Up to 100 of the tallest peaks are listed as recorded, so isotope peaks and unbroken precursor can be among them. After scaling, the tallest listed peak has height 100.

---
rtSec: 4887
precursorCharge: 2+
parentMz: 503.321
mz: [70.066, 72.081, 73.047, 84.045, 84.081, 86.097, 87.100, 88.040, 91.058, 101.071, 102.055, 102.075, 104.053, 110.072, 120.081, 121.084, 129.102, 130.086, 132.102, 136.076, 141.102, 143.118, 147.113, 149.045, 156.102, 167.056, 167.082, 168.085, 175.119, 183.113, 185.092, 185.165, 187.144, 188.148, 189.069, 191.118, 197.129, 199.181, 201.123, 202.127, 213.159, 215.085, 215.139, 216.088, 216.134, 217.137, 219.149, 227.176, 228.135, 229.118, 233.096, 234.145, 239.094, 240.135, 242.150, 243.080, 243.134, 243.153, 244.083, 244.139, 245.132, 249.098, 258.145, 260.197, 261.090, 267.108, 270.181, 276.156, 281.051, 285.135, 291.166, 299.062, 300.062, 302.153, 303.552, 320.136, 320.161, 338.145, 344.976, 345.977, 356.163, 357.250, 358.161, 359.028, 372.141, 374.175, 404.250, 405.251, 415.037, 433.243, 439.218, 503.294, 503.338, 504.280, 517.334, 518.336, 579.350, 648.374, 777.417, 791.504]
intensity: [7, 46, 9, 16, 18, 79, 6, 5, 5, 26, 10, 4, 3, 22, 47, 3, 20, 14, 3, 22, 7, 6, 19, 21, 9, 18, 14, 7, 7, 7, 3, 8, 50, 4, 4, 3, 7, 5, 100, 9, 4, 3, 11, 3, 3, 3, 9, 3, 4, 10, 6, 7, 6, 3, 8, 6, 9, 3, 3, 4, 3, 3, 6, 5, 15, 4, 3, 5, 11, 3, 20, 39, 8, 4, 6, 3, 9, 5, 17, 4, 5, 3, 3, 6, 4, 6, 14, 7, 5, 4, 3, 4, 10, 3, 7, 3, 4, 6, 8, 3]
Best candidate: TILVGYVIK
How sure: low, 50%
Also possible: TILVGYVLK (low, 50%)
Observed mass: 1004.627 Da
Fragment matches for the leading candidate:
- 72.08: imm. V
- 84.08: imm. K-NH3
- 86.10: imm. L/I
- 87.10: imm. L/I isotope
- 129.10: y1-H2O
- 130.09: y1-NH3
- 136.08: imm. Y
- 147.11: y1
- 187.14: a2
- 188.15: a2 isotope
- 197.13: b2-H2O
- 215.14: b2
- 260.20: y2
- 270.18: LVG internal
- 320.16: VGY internal
- 433.24: LVGY internal
- 579.35: y5
- 791.50: y7
Likely co-fragmented peptide: DIEMLLGSK/2 at m/z 503.27, with b2 229.12, y2 234.15, y3 291.17, b3 358.16, y4 404.25, y5 517.33, y6 648.37, y7 777.42

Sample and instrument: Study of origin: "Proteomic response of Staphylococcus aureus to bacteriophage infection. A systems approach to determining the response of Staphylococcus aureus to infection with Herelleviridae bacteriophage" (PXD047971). Sample: Staphylococcus aureus. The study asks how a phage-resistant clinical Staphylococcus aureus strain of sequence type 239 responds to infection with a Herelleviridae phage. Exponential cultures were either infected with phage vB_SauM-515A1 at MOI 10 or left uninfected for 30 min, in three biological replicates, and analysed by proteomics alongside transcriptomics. Digestion protease: trypsin. Tandem mass spectra were obtained on Q Exactive HF.